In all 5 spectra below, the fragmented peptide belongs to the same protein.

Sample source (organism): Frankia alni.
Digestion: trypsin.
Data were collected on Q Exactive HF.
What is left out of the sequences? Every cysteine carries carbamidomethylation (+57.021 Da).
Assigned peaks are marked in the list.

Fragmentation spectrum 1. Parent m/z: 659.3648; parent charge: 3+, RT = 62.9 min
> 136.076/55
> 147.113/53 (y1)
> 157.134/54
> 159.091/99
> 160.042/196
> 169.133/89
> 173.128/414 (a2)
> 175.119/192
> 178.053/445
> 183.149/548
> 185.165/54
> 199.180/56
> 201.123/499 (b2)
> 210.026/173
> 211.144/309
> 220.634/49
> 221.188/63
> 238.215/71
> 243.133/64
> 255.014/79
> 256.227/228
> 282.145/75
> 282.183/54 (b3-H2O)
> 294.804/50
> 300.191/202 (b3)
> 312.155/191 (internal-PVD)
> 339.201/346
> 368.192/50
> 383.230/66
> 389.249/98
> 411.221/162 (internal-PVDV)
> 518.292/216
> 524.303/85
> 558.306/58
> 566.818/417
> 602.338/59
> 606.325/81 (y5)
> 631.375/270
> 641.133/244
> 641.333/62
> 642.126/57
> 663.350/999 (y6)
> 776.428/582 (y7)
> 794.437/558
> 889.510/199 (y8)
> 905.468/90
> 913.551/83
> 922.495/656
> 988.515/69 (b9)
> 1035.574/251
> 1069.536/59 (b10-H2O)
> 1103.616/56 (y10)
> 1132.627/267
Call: SLVFTEPVDVLIGSMQLK (prob. 99%)

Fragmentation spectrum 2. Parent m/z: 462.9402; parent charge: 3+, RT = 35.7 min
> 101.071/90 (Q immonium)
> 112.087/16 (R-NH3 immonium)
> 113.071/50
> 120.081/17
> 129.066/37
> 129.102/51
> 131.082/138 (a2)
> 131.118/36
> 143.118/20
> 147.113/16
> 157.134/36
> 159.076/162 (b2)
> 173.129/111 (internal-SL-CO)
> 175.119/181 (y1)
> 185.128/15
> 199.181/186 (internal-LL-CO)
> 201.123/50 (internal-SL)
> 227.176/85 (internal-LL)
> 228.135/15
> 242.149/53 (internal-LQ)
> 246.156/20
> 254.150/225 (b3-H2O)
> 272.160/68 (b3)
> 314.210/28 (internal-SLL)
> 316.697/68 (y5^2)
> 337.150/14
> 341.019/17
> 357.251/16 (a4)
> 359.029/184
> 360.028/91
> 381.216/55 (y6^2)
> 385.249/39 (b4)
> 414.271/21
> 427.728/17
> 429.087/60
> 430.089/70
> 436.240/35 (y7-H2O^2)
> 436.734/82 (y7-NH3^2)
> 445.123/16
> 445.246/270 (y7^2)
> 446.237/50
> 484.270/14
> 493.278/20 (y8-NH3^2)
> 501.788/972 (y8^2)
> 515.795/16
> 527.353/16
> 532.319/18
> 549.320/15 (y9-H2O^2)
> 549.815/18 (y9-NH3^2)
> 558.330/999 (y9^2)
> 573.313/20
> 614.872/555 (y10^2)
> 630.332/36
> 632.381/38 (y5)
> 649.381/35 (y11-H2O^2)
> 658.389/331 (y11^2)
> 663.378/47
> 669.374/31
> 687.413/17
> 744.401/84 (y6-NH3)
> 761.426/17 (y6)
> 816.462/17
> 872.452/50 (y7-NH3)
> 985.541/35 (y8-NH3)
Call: ASLLLQESTLRR (prob. 99%)

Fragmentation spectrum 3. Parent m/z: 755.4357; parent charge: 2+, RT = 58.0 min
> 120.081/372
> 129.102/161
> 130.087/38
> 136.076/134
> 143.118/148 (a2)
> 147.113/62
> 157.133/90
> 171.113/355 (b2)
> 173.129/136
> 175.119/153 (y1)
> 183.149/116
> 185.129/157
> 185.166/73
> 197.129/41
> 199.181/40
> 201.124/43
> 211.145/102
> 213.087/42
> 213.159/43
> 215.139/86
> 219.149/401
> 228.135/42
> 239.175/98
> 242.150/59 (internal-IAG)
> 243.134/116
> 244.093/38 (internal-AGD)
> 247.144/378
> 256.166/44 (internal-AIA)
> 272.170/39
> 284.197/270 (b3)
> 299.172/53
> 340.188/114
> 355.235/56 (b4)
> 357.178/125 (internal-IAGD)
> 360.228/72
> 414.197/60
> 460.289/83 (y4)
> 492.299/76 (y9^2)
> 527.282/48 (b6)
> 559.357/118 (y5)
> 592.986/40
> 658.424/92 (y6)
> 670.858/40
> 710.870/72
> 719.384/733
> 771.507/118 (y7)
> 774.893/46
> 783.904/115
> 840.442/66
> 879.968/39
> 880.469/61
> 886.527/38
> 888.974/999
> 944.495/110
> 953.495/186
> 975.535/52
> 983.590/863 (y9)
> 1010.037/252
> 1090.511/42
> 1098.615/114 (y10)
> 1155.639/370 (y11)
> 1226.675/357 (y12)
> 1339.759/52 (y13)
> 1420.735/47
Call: VAIAGDPDLVVALTR (prob. 99%)

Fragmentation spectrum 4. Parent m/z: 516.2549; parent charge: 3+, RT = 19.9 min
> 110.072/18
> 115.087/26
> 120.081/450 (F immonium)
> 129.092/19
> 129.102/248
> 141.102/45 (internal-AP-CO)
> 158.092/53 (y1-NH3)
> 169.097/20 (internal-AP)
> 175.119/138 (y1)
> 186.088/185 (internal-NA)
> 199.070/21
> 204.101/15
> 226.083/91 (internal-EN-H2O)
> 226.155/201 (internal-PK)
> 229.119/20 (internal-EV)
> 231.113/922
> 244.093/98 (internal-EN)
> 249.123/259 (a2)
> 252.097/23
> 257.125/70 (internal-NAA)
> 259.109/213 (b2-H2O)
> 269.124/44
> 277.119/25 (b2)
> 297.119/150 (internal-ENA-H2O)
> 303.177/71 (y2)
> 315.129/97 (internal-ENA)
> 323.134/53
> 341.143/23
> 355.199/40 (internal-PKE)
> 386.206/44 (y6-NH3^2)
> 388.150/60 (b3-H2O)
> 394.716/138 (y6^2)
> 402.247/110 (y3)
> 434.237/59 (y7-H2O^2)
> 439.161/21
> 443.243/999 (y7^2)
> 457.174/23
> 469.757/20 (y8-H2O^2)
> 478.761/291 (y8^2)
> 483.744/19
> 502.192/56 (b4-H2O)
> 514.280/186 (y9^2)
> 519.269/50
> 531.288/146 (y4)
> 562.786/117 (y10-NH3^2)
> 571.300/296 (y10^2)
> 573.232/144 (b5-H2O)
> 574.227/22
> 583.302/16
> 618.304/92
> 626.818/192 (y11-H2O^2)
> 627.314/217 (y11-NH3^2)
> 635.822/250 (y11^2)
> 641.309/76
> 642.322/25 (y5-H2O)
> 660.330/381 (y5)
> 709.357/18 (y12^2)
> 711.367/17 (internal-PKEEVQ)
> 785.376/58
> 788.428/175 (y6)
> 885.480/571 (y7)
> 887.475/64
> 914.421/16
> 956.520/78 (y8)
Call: EFENAAPKEEVQR (prob. 99%)

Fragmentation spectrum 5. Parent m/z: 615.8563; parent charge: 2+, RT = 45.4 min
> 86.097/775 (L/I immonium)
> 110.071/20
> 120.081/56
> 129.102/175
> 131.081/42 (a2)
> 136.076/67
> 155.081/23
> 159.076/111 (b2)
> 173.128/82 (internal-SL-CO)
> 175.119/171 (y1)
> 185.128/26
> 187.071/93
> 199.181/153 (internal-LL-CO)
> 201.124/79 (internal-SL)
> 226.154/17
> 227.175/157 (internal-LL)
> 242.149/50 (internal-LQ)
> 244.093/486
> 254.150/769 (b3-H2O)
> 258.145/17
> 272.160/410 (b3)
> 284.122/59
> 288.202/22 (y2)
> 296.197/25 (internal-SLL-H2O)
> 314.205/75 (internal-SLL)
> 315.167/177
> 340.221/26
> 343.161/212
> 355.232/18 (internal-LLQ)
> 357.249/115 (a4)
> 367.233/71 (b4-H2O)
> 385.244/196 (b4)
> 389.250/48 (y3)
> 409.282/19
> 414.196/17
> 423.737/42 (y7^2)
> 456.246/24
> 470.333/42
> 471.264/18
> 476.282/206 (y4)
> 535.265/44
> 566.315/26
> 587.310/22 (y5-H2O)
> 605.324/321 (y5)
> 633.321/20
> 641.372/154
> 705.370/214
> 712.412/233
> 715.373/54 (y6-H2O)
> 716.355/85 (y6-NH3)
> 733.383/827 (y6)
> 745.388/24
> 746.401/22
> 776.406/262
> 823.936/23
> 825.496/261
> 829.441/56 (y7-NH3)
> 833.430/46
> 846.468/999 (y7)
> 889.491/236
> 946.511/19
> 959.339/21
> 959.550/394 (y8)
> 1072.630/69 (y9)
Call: ASLLLQESTLR (prob. 99%)

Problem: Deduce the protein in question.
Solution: Nitrogenase molybdenum-iron protein beta chain (nifK, Q0RAV6).

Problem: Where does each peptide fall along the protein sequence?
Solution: EFENAAPKEEVQR (36-48), ASLLLQESTLR (298-308), ASLLLQESTLRR (298-309), VAIAGDPDLVVALTR (376-390), SLVFTEPVDVLIGSMQLK (441-458).

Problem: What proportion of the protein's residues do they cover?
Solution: 58 of 520 residues covered (11%).